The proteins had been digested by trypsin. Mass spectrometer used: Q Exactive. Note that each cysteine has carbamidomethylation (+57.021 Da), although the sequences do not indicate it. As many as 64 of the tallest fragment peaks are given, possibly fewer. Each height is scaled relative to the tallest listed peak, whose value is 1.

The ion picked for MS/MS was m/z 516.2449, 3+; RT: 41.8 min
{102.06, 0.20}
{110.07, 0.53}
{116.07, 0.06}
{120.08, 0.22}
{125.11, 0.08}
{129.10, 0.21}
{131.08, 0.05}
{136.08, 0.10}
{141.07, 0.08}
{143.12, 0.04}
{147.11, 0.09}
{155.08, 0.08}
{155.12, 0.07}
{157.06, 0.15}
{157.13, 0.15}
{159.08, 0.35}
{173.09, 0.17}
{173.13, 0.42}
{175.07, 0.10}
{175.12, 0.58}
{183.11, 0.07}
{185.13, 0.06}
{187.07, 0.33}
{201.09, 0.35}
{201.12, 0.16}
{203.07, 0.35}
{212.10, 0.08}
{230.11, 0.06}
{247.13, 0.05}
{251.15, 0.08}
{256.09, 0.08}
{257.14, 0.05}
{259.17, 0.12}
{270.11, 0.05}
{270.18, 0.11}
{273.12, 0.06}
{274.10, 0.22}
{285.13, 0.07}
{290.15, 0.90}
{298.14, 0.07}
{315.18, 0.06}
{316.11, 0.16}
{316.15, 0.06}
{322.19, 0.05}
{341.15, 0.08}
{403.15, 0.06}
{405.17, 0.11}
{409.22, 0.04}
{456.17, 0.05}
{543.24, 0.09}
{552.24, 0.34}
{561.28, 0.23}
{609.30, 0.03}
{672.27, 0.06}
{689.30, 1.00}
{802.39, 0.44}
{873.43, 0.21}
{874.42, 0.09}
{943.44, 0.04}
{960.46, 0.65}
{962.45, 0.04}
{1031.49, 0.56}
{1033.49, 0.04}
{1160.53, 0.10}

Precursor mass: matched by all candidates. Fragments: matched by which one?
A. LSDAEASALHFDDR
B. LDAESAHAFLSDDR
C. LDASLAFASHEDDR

LSDAEASALHFDDR, labeled A. Compare the matched b and y ions: 12 for A, 5 for B and 4 for C.

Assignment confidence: confident, 99%
Fragment ions:
immonium E: 102.06
immonium H: 110.07
immonium F: 120.08
internal AS-CO: 131.08
internal AS-H2O: 141.07
internal AL-CO: 157.13
internal AS: 159.08
internal AE-CO: 173.09
a(2): 173.13
internal SD-CO: 175.07
y(1): 175.12
b(2)-H2O: 183.11
internal AL: 185.13
internal DA: 187.07
internal AE: 201.09
b(2): 201.12
internal SD: 203.07
internal ASA-H2O: 212.10
internal ASA: 230.11
internal LH: 251.15
internal SDA-H2O: 256.09
internal HF-CO: 257.14
y(2)-NH3: 273.12
internal SDA: 274.10
internal HF: 285.13
y(2): 290.15
b(3)-H2O: 298.14
internal DAE: 316.11
b(3): 316.15
internal ALH: 322.19
internal SDAE: 403.15
y(3): 405.17
y(4): 552.24
y(5)-NH3: 672.27
y(5): 689.30
y(6): 802.39
y(7): 873.43
y(8)-NH3: 943.44
y(8): 960.46
y(9): 1031.49
y(10): 1160.53